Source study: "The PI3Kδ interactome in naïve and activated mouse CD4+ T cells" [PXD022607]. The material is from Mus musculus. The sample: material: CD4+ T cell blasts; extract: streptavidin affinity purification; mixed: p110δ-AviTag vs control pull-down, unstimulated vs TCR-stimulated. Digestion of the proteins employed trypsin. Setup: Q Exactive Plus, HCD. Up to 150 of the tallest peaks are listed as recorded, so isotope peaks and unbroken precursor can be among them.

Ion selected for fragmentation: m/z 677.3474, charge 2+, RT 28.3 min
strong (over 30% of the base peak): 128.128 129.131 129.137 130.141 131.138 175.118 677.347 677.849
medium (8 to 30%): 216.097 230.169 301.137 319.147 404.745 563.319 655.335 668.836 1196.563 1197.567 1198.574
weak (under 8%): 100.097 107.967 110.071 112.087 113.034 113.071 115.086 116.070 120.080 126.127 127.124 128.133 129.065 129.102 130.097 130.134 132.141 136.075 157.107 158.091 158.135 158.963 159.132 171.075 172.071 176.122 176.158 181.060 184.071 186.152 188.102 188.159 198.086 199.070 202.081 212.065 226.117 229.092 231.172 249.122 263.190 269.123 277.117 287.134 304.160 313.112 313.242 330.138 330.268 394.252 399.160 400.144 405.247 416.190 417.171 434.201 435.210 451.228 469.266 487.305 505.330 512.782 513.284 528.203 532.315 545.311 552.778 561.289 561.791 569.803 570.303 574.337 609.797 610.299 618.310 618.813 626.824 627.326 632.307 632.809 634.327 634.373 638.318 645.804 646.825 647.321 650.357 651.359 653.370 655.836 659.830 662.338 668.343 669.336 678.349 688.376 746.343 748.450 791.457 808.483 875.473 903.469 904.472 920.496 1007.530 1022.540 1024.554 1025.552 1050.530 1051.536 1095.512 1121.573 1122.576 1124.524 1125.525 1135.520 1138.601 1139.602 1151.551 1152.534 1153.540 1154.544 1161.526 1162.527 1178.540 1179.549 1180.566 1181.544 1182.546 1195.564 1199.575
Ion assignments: 677.347 precursor++; 677.849 precursor++ isotope; 128.128 reporter ion; 129.131 reporter ion; 131.138 reporter ion; 130.141 reporter ion; 129.137 reporter ion; 175.118 y1+; 230.169 whole tag; 216.097 b2+; 404.745 y4++; 668.836 precursor-NH3++; 669.336 precursor-NH3++ isotope; 626.824 y8++; 130.134 reporter ion; 569.803 y7++; 668.343 precursor-H2O++; 158.091 y1-NH3+; 120.080 imm(F); 627.326 y8++ isotope; 512.782 y6++; 451.228 y3+; 561.289 y7-NH3++; 903.469 b6+; 405.247 y4++ isotope; 112.087 imm(R-NH3); 199.070 b2-NH3+; 1138.601 y7+; 313.112 b3-NH3+; 126.127 reporter ion; 127.124 reporter ion; 304.160 y2+; 287.134 y2-NH3+; 277.117 internal FE; 1007.530 y6-NH3+; 618.310 y8-NH3++; 198.086 b2-H2O+; 128.133 reporter ion; 791.457 y4-NH3+; 678.349 precursor++ 2nd isotope; 1050.530 b7+; 229.092 internal NN; 808.483 y4+; 434.201 y3-NH3+; 688.376 internal NSEK[+229.1629]; 330.138 b3+; 570.303 y7++ isotope; 157.107 y1-H2O+; 1024.554 y6+; 1121.573 y7-NH3+; 202.081 internal NS; 920.496 y5-NH3+; 513.284 y6++ isotope; 188.102 a2+; 176.122 y1+ isotope; 1139.602 y7+ isotope; 469.266 y5++; 528.203 b5-H2O+; 634.373 internal EK[+229.1629]F; 505.330 internal K[+229.1629]F; 417.171 b4+; 399.160 b4-H2O+; 561.791 y7-NH3++ isotope; 231.172 whole tag isotope; 574.337 internal SEK[+229.1629]; 400.144 b4-NH3+; 184.071 internal NS-H2O; 1122.576 y7-NH3+ isotope; 1022.540 a7+; 618.813 y8-NH3++ isotope; 487.305 internal EK[+229.1629]; 875.473 a6+; 249.122 internal FE-CO; 132.141 reporter ion isotope; 904.472 b6+ isotope; 1025.552 y6+ isotope; 1051.536 b7+ isotope
ID: TNNSEK[+229.1629]FER [0.99]
Modifications: a TMT 6/10/11-plex tag on K6 | Formula: C54[13C]4H93N16[15N]O20 | Explained intensity: 74% | Bonds covered: 8 of 8 | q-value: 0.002